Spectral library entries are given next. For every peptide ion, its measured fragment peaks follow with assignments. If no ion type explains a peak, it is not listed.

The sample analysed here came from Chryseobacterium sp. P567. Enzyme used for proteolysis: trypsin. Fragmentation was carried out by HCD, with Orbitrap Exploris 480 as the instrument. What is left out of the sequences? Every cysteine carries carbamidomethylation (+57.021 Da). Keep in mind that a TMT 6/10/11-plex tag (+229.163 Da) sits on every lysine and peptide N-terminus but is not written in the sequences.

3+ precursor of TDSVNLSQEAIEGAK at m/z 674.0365
mass_to_charge:216.098; int:16; id:internal SQ
mass_to_charge:230.170; int:65; id:whole tag
mass_to_charge:258.108; int:19; id:internal QE
mass_to_charge:331.219; int:14; id:b1
mass_to_charge:376.276; int:80; id:y1
mass_to_charge:447.313; int:42; id:y2
mass_to_charge:504.334; int:100; id:y3
mass_to_charge:533.276; int:23; id:b3
mass_to_charge:632.345; int:30; id:b4
mass_to_charge:633.377; int:82; id:y4
mass_to_charge:746.388; int:84; id:b5
mass_to_charge:746.463; int:31; id:y5
mass_to_charge:817.501; int:15; id:y6
mass_to_charge:859.471; int:47; id:b6
mass_to_charge:928.492; int:19; id:b7-H2O
mass_to_charge:946.505; int:37; id:b7
How sure: very strong

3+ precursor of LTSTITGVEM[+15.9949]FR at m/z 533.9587
mass_to_charge:120.081; int:100; id:immonium F
mass_to_charge:175.119; int:10; id:y1
mass_to_charge:230.170; int:23; id:whole tag
mass_to_charge:343.254; int:5; id:b1
mass_to_charge:444.303; int:6; id:b2
mass_to_charge:513.323; int:6; id:b3-H2O
mass_to_charge:531.333; int:11; id:b3
mass_to_charge:598.265; int:10; id:y4
mass_to_charge:604.386; int:8; id:a4
mass_to_charge:614.371; int:18; id:b4-H2O
mass_to_charge:632.381; int:35; id:b4
mass_to_charge:690.357; int:16; id:y6-CH4SO
mass_to_charge:745.466; int:6; id:b5
mass_to_charge:754.354; int:9; id:y6
mass_to_charge:791.403; int:21; id:y7-CH4SO
mass_to_charge:855.400; int:7; id:y7
How sure: very strong

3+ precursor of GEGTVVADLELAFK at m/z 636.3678
mass_to_charge:120.081; int:10; id:immonium F
mass_to_charge:171.113; int:4; id:internal VA
mass_to_charge:201.123; int:10; id:internal TV
mass_to_charge:215.139; int:6; id:internal LE-CO
mass_to_charge:229.118; int:7; id:internal DL
mass_to_charge:230.170; int:19; id:whole tag
mass_to_charge:243.134; int:13; id:internal LE
mass_to_charge:286.140; int:20; id:internal VAD
mass_to_charge:300.155; int:3; id:internal ADL
mass_to_charge:358.161; int:5; id:internal DLE
mass_to_charge:376.276; int:53; id:y1
mass_to_charge:416.234; int:3; id:b2
mass_to_charge:523.344; int:91; id:y2
mass_to_charge:556.294; int:6; id:b4-H2O
mass_to_charge:574.303; int:23; id:b4
mass_to_charge:594.381; int:76; id:y3
mass_to_charge:645.377; int:7; id:a5
mass_to_charge:655.360; int:4; id:b5-H2O
mass_to_charge:673.372; int:96; id:b5
mass_to_charge:707.465; int:32; id:y4
mass_to_charge:744.447; int:2; id:a6
mass_to_charge:772.439; int:36; id:b6
mass_to_charge:818.495; int:4; id:y5-H2O
mass_to_charge:836.507; int:15; id:y5
mass_to_charge:843.475; int:15; id:b7
mass_to_charge:958.503; int:100; id:b8
mass_to_charge:1071.586; int:8; id:b9
mass_to_charge:1200.629; int:17; id:b10
How sure: very strong